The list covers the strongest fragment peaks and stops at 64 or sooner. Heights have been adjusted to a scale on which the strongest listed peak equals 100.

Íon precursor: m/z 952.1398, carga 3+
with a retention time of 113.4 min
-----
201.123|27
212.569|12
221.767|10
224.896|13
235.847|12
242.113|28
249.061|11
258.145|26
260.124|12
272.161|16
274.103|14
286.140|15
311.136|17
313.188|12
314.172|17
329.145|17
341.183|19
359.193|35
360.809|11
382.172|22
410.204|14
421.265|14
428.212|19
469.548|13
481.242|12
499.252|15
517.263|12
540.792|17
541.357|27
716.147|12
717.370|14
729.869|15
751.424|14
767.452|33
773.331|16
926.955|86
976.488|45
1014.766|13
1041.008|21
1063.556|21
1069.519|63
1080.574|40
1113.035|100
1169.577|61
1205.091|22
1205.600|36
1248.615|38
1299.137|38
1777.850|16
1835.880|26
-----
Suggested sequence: SAVTSALSGEVPGSVSSEEPSEPEPLRR [fairly high]
Chemical formula: C119H196N34O47 | Theoretical neutral mass: 2853.3992 Da | Share of listed intensity explained: 76% | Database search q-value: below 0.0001 | From protein: Uncharacterized protein (CT1940, Q8KB51) | Measured neutral mass: 2853.398 Da
What each peak is:
m/z 541.357: y4+
m/z 767.452: y6+
m/z 1080.574: y9+
m/z 540.792: y9++
m/z 926.955: y17++
m/z 976.488: y18++
m/z 1041.008: y19++
m/z 1069.519: y20++
m/z 1113.035: y21++
m/z 1169.577: y22++
m/z 1205.091: y23++
m/z 1248.615: y24++
m/z 1299.137: y25++
m/z 258.145: b3+
m/z 359.193: b4+
m/z 517.263: b6+
m/z 717.370: b8+
m/z 1063.556: y9-NH3+
m/z 1835.880: y17-NH3+
m/z 341.183: b4-H2O+
m/z 428.212: b5-H2O+
m/z 499.252: b6-H2O+
m/z 201.123: internal-VT
m/z 242.113: internal-PGS
m/z 260.124: internal-TSA
m/z 272.161: internal-AVT
m/z 274.103: internal-SGE
m/z 286.140: internal-GEV
m/z 1205.600: y23++ iso1

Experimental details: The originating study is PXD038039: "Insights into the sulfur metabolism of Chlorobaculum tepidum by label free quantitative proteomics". The sample under study is from Chlorobaculum tepidum TLS. Conditions of this sample: material: whole cell lysate; time: 20 hours post incubation. Protease: trypsin. These are HCD spectra.